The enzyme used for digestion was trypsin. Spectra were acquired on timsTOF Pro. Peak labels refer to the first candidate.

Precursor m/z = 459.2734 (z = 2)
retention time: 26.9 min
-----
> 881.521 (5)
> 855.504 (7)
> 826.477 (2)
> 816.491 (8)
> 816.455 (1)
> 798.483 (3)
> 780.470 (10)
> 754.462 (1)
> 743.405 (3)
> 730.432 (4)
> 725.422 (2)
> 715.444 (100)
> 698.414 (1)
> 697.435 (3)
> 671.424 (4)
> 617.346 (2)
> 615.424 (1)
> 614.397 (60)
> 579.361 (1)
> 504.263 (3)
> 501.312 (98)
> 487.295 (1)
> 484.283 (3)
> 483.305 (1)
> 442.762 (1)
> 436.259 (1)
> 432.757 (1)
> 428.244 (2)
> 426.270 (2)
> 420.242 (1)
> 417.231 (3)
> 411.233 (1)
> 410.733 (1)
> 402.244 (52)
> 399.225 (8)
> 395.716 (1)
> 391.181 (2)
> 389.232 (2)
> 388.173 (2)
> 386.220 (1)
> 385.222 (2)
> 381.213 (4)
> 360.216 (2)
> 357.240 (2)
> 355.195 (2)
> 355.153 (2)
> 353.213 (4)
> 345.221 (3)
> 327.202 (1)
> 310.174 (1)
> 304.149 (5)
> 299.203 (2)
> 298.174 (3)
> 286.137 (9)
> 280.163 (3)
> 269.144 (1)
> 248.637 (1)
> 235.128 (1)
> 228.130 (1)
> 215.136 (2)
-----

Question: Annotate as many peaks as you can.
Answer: 715.444 -> y7 | 501.312 -> y5 | 614.397 -> y6 | 402.244 -> y4 | 286.137 -> b3-18 | 399.225 -> b4-18 | 816.491 -> y8 | 304.149 -> b3 | 697.435 -> y7-18 | 484.283 -> y5-17 | 798.483 -> y8-18 | 345.221 -> y3 | 417.231 -> b4 | 215.136 -> internal TL | 725.422 -> b8-18 | 698.414 -> y7-17 | 327.202 -> internal LVGG

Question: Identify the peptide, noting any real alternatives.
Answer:
1. TTTLVGGLR, 0.99

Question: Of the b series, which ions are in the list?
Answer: b3 and b4.